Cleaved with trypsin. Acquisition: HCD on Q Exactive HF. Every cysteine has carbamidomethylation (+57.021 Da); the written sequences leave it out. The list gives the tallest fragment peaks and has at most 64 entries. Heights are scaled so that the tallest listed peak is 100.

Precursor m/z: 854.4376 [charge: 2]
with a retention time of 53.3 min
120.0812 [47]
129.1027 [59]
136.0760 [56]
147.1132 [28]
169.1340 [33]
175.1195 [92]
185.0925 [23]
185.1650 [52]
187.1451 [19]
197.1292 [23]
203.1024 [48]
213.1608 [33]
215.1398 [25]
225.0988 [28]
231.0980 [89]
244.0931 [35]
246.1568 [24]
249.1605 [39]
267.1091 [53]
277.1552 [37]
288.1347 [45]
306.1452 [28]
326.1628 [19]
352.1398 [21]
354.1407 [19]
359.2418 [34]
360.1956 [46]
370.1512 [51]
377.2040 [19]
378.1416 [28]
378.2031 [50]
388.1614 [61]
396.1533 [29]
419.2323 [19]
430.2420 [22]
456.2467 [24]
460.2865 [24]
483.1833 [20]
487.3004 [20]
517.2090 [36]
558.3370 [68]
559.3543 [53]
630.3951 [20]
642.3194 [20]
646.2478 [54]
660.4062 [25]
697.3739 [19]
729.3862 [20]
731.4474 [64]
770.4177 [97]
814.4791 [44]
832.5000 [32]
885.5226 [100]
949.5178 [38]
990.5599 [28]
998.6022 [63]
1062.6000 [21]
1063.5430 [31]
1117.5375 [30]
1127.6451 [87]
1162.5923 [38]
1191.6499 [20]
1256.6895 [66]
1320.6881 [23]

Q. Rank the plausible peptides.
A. YSHEEIAM(ox)ATVTALR
How sure: almost certain, 99%

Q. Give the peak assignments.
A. 136.0760 [Imm-Y] | 175.1195 [y1] | 354.1407 [int. SHE] | 359.2418 [y3] | 370.1512 [b3-H2O] | 378.1416 [int. HEE-H2O] | 388.1614 [b3] | 396.1533 [int. HEE] | 460.2865 [y4] | 483.1833 [int. SHEE] | 517.2090 [b4] | 559.3543 [y5] | 646.2478 [b5] | 660.4062 [y6] | 697.3739 [y13-CH4SO²⁺] | 729.3862 [y13²⁺] | 731.4474 [y7] | 814.4791 [y8-CH4SO] | 885.5226 [y9-CH4SO] | 949.5178 [y9] | 998.6022 [y10-CH4SO] | 1062.6000 [y10] | 1127.6451 [y11-CH4SO] | 1191.6499 [y11] | 1256.6895 [y12-CH4SO] | 1320.6881 [y12]